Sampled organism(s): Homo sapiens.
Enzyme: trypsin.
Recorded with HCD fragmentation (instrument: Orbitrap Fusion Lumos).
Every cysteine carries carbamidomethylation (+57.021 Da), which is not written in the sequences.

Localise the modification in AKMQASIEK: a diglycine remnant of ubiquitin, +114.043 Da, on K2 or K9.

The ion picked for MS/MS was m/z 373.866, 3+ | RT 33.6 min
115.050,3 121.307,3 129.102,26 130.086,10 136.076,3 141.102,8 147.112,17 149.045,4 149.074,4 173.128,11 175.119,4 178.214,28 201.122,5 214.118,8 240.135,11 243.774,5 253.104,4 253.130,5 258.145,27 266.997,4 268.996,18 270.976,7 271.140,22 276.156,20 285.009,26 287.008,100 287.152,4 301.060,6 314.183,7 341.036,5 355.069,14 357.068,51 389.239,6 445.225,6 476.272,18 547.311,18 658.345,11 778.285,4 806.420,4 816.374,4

On the basis of y2 at 276.156, y4 at 476.272 and y5 at 547.311, the site that fits is K2, not K9. The modification is on K2: AK[GG]MQASIEK.

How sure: secure, 99%
Identified fragments: 129.102: y1-H2O, 130.086: y1-NH3, 147.112: y1, 258.145: y2-H2O, 276.156: y2, 314.183: b2, 389.239: y3, 445.225: b3, 476.272: y4, 547.311: y5, 658.345: y6-NH3, 806.420: y7